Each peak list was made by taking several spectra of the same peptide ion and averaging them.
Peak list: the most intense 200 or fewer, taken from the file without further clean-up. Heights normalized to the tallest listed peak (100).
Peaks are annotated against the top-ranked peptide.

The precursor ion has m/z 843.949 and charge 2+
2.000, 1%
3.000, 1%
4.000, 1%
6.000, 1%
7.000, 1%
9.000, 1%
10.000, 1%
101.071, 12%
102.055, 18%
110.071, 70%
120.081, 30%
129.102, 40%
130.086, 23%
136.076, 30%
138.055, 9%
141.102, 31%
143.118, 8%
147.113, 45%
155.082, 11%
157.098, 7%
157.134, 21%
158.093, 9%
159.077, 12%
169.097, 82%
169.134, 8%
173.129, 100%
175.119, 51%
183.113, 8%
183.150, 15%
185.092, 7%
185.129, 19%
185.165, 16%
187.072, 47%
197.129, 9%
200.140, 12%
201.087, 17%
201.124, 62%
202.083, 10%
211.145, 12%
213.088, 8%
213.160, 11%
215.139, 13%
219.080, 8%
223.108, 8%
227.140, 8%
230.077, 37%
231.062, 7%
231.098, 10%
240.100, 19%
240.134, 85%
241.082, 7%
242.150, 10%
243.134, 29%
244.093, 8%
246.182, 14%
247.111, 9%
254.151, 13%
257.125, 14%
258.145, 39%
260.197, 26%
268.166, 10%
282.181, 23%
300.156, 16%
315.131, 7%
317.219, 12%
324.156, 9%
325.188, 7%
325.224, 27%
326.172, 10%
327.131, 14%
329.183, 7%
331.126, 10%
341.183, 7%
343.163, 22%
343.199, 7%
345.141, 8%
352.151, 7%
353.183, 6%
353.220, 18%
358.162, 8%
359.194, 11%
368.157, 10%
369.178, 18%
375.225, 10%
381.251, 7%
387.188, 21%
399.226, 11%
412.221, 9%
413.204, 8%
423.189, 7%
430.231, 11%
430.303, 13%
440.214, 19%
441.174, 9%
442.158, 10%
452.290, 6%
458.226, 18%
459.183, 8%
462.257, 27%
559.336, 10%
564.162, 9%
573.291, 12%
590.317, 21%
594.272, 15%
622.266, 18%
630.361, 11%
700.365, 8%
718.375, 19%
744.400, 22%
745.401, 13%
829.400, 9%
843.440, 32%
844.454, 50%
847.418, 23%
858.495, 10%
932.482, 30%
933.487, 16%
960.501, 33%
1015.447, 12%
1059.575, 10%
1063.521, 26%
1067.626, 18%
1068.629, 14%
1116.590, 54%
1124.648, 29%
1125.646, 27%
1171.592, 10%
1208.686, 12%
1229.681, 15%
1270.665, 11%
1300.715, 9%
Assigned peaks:
147.113  y1
260.197  y2
375.225  y3
462.257  y4
590.317  y5
718.375  y6
847.418  y7
960.501  y8
1059.575  y9
1116.590  y10
1229.681  y11
1300.715  y12
201.124  b2
258.145  b3
387.188  b4
458.226  b5
129.102  y1-H2O
130.086  y1-NH3
573.291  y5-NH3
700.365  y6-H2O
829.400  y7-H2O
183.113  b2-H2O
240.134  b3-H2O
369.178  b4-H2O
440.214  b5-H2O
173.129  a2
359.194  a4
430.231  a5
242.150  internal AIG
300.156  internal LGE
331.126  internal QSD
399.226  internal GVLE
459.183  internal QQSD
101.071  imm. Q
102.055  imm. E
Assignment: SLGEAIGVLEQQSDLK (confident, 99%)
Monoisotopic mass: 1685.8836 Da; Backbone bonds with an ion: 14 of 15; Protein match: Fatty acid oxidation complex subunit alpha (fadB, P21177); Residues: 38-53

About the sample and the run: The sample analysed here came from Escherichia coli. Fragmentation | HCD.